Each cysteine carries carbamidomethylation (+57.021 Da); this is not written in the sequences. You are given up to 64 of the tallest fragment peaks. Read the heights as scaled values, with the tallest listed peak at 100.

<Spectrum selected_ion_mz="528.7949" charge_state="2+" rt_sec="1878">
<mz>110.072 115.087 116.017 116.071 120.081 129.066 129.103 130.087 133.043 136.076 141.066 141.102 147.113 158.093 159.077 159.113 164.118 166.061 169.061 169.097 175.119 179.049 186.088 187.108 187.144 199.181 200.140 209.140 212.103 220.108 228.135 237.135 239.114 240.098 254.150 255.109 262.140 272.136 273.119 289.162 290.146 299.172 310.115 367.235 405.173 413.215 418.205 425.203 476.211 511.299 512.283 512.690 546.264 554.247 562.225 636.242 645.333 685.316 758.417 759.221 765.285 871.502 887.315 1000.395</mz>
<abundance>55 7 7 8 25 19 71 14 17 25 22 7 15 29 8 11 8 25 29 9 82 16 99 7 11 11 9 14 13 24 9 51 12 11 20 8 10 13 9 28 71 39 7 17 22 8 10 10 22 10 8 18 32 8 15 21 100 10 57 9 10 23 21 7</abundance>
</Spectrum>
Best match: ANLIVQENR
ID confidence: 99%
Other contenders: n/a
PTMs: none; Intensity explained: 38%; Cleavages seen: 7 of 8; Species: Mus musculus
Peaks accounted for:
a2 158.093
b2-NH3 169.061
y1 175.119
b2 186.088
y2-NH3 272.136
y2 289.162
b3 299.172
y3 418.205
y4 546.264
y5 645.333
y6 758.417
y7 871.502
Likely interfering peptide: VHKECCHGDLLECADDR [z=4] - b2 237.135, y2 290.146, y3 405.173, y4 476.211, y5 636.242, y6 765.285

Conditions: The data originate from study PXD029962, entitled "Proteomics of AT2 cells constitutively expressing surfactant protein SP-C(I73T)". The origin of the sample is Mus musculus. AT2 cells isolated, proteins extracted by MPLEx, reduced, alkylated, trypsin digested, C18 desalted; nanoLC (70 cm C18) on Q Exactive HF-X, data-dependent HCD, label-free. Sample details: strain: C57BL/6J; material: isolated lung alveolar type 2 cells; genotype: Sftpc I73T knock-in (I73T/CreERT). The digesting enzyme was trypsin. Dissociation method: HCD.